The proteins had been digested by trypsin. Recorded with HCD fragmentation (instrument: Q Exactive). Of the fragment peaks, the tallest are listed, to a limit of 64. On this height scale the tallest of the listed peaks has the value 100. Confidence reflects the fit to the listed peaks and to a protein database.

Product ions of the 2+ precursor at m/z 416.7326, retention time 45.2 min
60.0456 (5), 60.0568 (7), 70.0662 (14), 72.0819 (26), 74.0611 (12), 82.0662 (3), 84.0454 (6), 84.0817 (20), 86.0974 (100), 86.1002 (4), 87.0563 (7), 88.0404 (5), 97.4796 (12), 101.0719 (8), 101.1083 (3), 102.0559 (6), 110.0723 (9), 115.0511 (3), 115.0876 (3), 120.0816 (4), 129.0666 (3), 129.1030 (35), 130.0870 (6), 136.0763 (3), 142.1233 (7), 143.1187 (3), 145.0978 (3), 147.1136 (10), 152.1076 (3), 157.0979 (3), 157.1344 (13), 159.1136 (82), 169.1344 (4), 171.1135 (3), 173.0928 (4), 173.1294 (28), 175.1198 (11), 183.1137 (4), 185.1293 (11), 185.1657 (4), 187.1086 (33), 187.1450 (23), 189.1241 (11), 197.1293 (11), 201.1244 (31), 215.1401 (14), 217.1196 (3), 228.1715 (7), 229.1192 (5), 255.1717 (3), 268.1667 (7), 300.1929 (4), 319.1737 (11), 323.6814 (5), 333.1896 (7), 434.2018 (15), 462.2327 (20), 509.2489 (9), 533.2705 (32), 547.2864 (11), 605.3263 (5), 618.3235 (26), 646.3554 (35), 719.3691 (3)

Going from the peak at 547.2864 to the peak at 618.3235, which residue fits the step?
That is a gap of 71.0371, so it matches alanine (A) (residue mass 71.0371).

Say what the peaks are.
L/I immonium (86.0974) | y6 (618.3235) | a2 (187.1450) | y4 (434.2018) | b2 (215.1401) | T immonium (74.0611) | y3 (319.1737) | y1 (175.1198) | y5 (547.2864) | b2-H2O (197.1293) | b3-H2O (268.1667) | S immonium (60.0456) | D immonium (88.0404) | y7 (719.3691)

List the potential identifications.
  LTAIDGSR - 99%

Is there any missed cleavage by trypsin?
Zero.